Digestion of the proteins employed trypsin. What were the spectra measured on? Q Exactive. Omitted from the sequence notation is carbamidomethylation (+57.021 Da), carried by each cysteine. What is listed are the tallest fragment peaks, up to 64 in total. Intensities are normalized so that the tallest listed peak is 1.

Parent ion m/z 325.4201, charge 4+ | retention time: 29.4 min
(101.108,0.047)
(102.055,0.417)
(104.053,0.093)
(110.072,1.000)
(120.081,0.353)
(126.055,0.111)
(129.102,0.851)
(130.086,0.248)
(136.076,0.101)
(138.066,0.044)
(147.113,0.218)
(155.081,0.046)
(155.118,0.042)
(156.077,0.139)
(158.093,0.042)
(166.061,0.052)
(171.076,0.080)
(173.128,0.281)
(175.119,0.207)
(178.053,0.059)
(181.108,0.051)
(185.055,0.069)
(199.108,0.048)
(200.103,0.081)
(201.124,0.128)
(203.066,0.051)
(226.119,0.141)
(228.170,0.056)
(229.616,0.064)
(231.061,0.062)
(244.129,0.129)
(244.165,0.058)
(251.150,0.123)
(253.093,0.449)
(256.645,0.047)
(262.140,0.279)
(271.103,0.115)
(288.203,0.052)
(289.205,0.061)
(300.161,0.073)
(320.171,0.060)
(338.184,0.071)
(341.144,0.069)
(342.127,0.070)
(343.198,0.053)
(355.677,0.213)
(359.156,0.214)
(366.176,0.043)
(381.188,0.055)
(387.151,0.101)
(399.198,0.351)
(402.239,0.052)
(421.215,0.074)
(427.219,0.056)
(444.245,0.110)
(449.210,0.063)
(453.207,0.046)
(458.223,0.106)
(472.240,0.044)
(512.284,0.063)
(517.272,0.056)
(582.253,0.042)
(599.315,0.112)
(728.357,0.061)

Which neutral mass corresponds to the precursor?
Using (m/z − 1.00728) × 4, the mass is 1297.651 Da.

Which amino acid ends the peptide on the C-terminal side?
K (lysine).

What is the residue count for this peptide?
The peptide is 11 residues long.

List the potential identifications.
VKDDIESLHDK
Chance of being right: 99%

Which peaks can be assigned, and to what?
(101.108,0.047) Imm-K
(102.055,0.417) Imm-E
(104.053,0.093) n/a
(110.072,1.000) Imm-H
(120.081,0.353) n/a
(126.055,0.111) n/a
(129.102,0.851) y1-H2O
(130.086,0.248) y1-NH3
(136.076,0.101) n/a
(138.066,0.044) n/a
(147.113,0.218) y1
(155.081,0.046) n/a
(155.118,0.042) n/a
(156.077,0.139) n/a
(158.093,0.042) n/a
(166.061,0.052) n/a
(171.076,0.080) n/a
(173.128,0.281) n/a
(175.119,0.207) n/a
(178.053,0.059) n/a
(181.108,0.051) n/a
(185.055,0.069) n/a
(199.108,0.048) n/a
(200.103,0.081) y3^2
(201.124,0.128) n/a
(203.066,0.051) n/a
(226.119,0.141) n/a
(228.170,0.056) b2
(229.616,0.064) b4^2
(231.061,0.062) n/a
(244.129,0.129) y2-H2O
(244.165,0.058) n/a
(251.150,0.123) n/a
(253.093,0.449) n/a
(256.645,0.047) y4^2
(262.140,0.279) y2
(271.103,0.115) n/a
(288.203,0.052) n/a
(289.205,0.061) n/a
(300.161,0.073) y5^2
(320.171,0.060) int(SLH-H2O)
(338.184,0.071) int(SLH)
(341.144,0.069) n/a
(342.127,0.070) n/a
(343.198,0.053) b3
(355.677,0.213) y6-H2O^2
(359.156,0.214) int(KDD)
(366.176,0.043) int(LHD)
(381.188,0.055) y3-H2O
(387.151,0.101) n/a
(399.198,0.351) y3
(402.239,0.052) n/a
(421.215,0.074) n/a
(427.219,0.056) n/a
(444.245,0.110) n/a
(449.210,0.063) n/a
(453.207,0.046) int(SLHD)
(458.223,0.106) b4
(472.240,0.044) int(KDDI)
(512.284,0.063) y4
(517.272,0.056) n/a
(582.253,0.042) n/a
(599.315,0.112) y5
(728.357,0.061) y6

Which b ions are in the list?
b2, b3 and b4.

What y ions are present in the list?
y1, y2, y3, y4, y5 and y6.

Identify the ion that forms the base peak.
That peak, m/z 110.072, is Imm-H: the immonium ion of histidine.